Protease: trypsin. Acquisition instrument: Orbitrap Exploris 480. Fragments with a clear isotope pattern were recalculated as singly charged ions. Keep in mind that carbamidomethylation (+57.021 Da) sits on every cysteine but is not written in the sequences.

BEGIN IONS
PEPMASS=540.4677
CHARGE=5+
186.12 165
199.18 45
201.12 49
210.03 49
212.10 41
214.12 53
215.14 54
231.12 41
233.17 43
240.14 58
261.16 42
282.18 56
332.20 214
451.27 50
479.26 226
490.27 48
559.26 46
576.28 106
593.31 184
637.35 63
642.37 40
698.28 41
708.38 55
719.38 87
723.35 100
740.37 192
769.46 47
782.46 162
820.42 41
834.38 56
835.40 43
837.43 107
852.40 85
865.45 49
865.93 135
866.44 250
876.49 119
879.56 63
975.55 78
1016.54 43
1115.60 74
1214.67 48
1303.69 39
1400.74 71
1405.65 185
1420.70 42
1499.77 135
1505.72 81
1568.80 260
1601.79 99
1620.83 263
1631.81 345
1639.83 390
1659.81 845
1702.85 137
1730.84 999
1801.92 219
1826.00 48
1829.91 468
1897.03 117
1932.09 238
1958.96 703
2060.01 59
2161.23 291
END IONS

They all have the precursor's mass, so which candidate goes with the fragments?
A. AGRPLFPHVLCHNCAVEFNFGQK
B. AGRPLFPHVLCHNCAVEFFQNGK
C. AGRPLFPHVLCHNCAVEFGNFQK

Answer: A
b and y ions with a match: 14 for A, 11 for B and 11 for C.

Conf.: high, 99%
Peak labels: b15 = 1730.84, b14 = 1659.81, b17 = 1958.96, b16 = 1829.91, a14 = 1631.81, y4 = 479.26, a16 = 1801.92, y3 = 332.20, y6 = 740.37, y5 = 593.31, a15 = 1702.85, b15++ = 865.93, b13 = 1499.77, b8 = 876.49, y5-NH3 = 576.28, y6-NH3 = 723.35, y7-NH3 = 852.40, b9 = 975.55, y4++ = 240.14, b6 = 642.37